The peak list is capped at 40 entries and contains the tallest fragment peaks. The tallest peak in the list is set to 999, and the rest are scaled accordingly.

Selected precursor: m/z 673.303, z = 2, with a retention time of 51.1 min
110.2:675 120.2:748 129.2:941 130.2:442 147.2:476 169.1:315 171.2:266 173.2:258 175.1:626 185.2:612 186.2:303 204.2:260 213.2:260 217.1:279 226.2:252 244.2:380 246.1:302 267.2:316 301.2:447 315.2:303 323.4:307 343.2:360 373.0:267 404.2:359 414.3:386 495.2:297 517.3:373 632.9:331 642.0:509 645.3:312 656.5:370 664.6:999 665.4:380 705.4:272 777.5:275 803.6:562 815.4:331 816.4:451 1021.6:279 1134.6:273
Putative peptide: (ac)-AMLHFC(cam)ENPGK
Certainty: 65%
Also possible: -
Peak identities:
664.6 prec-18^2+
129.2 y1-18
120.2 immonium F
110.2 immonium H
147.2 y1
301.2 y3
495.2 b4
217.1 a2
204.2 y2

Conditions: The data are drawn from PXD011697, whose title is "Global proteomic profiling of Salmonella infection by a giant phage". The sample: organism: Salmonella enterica serovar Typhimurium; material: cells; medium: M9CA medium with glucose. Digestion of the proteins employed trypsin. Instrument: Orbitrap Fusion Lumos. MS2 resolution: low (0.5 m/z tolerance).